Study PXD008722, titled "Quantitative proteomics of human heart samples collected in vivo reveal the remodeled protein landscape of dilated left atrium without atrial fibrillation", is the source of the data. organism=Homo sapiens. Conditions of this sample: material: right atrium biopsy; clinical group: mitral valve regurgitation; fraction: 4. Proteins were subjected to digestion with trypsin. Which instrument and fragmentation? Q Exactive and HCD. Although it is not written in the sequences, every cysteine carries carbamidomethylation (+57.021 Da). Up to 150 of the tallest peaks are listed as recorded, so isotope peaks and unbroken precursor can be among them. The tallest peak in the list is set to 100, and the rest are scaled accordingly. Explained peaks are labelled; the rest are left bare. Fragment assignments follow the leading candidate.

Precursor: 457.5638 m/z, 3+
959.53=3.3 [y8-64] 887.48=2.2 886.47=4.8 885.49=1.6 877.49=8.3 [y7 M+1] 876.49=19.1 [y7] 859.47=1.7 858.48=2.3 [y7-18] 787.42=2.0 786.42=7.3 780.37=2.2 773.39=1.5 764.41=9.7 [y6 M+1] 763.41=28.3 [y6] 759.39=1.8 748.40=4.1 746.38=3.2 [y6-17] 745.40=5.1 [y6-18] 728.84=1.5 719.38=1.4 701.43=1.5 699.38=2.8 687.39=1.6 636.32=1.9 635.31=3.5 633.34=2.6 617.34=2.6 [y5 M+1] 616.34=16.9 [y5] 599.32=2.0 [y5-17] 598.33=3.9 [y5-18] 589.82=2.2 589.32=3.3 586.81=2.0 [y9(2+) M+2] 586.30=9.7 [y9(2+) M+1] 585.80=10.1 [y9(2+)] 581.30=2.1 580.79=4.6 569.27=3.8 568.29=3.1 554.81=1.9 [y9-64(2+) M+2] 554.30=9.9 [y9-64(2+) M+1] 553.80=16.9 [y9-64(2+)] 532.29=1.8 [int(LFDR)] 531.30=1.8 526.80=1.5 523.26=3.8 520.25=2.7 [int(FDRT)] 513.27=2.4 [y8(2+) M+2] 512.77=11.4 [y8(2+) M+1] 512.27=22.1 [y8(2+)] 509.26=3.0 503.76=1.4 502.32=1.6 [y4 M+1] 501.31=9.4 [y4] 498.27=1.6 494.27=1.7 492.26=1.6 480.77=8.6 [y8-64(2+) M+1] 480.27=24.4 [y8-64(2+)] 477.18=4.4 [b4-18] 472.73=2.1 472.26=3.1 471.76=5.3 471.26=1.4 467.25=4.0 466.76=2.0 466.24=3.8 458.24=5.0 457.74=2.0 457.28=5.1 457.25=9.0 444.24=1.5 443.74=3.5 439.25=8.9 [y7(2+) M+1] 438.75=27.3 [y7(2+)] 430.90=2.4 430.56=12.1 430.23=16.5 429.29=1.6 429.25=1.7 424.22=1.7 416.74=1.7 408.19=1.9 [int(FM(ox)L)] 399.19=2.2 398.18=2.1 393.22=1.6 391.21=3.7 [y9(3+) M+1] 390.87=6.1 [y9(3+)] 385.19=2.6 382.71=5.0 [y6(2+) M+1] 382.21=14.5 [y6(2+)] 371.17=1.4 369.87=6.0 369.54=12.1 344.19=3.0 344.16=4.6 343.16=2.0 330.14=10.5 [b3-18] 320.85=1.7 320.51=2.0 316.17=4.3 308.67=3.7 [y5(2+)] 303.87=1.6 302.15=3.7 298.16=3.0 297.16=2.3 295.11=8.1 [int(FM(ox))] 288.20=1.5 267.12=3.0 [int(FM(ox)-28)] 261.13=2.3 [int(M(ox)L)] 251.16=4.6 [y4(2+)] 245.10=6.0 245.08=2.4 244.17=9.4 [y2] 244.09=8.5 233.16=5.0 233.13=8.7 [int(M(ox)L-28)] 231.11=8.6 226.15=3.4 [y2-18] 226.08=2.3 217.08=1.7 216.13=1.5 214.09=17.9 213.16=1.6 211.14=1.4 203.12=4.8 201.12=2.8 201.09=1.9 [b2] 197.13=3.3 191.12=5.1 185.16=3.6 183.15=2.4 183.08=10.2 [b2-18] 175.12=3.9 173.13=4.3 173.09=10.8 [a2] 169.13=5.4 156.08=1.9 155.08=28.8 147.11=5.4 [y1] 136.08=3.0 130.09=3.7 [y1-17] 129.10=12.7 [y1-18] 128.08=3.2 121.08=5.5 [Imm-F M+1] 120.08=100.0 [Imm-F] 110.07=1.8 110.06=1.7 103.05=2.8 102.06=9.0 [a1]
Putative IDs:
1) EAFM(ox)LFDRTPK	almost certain, 99%
Calculated monoisotopic mass: 1369.6700 Da
Precursor error: -0.3 ppm
Intensity explained: 59%
Backbone bonds with an ion: 8 of 10
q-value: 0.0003
From protein: Myosin light chain 3 (MYL3, P08590)
Measured neutral mass: 1369.670 Da